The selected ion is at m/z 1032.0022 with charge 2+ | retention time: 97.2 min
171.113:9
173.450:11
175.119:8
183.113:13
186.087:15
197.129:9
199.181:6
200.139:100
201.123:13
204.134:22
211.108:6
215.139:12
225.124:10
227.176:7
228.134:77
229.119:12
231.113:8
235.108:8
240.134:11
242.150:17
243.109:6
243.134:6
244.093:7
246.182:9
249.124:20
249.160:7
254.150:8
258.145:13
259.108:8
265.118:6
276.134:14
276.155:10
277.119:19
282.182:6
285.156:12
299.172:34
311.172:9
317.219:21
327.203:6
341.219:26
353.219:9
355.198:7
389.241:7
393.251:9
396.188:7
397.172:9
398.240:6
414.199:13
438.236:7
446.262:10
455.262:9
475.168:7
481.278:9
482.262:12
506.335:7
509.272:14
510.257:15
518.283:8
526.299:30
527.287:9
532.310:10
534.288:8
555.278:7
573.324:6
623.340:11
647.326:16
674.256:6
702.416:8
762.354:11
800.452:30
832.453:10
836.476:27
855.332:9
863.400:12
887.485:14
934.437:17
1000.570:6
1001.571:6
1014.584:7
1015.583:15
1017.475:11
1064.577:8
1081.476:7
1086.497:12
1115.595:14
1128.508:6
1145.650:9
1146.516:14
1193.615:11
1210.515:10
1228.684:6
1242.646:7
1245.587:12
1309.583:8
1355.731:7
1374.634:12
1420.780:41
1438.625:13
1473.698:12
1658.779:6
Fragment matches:
- 200.139: a2+
- 211.108: b2-NH3+
- 228.134: b2+
- 258.145: y2-H2O+
- 276.155: y2+
- 285.156: internal NAV
- 299.172: internal LNA
- 341.219: b3+
- 389.241: y3+
- 398.240: internal LNAV
- 414.199: internal NAVE
- 438.236: b4-NH3+
- 455.262: b4+
- 475.168: internal TDEE
- 509.272: b5-NH3+
- 518.283: y4+
- 526.299: b5+
- 647.326: y5+
- 762.354: y6+
- 863.400: y7+
- 934.437: y8+
- 1017.475: y9-CH4SO+
- 1081.476: y9+
- 1146.516: y10-CH4SO+
- 1210.515: y10+
- 1245.587: y11-CH4SO+
- 1309.583: y11+
- 1374.634: y12-CH4SO+
- 1438.625: y12+
- 1473.698: y13-CH4SO+
- 1658.779: y15-CH4SO+
Sequence: NILNAVEVEM(ox)ATDEEIEK [very strong, 99%]
Chemical formula: C86H143N21O35S
Mass error: +5.9 ppm
Bond coverage: 15 of 17
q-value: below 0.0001
Protein match: Proline--tRNA ligase (proS, Q8RIE2)
Species: Fusobacterium nucleatum
Precursor neutral mass: 2061.990 Da
Order not shown by the fragments: N1-I2, E17-K18

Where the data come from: The sample was sourced from Fusobacterium nucleatum subsp. nucleatum ATCC 23726. Sample conditions: strain: ATCC 23726; material: cells; genome: NZ_CP028109.1. Digested with trypsin. Acquisition: HCD on Orbitrap Fusion.